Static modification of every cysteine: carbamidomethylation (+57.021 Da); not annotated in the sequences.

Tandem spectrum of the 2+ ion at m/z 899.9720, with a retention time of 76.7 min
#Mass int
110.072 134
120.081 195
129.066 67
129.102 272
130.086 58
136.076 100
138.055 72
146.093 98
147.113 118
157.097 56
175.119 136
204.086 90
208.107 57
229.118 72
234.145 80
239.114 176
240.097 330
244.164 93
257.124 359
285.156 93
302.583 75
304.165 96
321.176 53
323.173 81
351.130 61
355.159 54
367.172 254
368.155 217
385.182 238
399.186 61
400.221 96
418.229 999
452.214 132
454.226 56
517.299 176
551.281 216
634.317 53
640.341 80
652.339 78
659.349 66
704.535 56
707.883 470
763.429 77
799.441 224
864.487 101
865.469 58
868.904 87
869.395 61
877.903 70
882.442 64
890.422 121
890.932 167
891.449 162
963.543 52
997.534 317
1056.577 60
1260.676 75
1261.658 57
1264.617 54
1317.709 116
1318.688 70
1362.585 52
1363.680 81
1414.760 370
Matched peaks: 147.113 y1, 234.145 y2, 321.176 y3, 418.229 y4, 517.299 y5, 763.429 y7, 864.487 y8, 963.543 y9, 1317.709 y12, 659.349 y12^2, 1414.760 y13, 707.883 y13^2, 257.124 b2, 385.182 b3, 129.102 y1-H2O, 130.086 y1-NH3, 400.221 y4-H2O, 239.114 b2-H2O, 240.097 b2-NH3, 367.172 b3-H2O, 368.155 b3-NH3, 1264.617 b11-H2O, 1363.680 b12-H2O, 891.449 p-NH3^2, 229.118 int. EV, 323.173 int. QPP, 355.159 int. PQE, 452.214 int. PPQE, 454.226 int. PQEV, 551.281 int. PPQEV, 120.081 immonium F
Possible identities:
1. QQQPPQEVTFVVPSSK, confident, 99%
Mods: none; Molecular formula: C80H127N21O26; Mass error: +1.9 ppm; Taxon: Tenebrio molitor; Precursor neutral mass: 1797.929 Da; Stretches of unproven order: P5-E7, F10-V11

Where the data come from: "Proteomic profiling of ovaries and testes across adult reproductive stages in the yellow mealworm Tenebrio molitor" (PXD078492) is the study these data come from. In terms of species, the sample is from Tenebrio molitor. Experimental condition: material: ovary; time: 1 days post-eclosion. Protease used: trypsin. Instrument used: Q Exactive HF. Fragmentation used: HCD.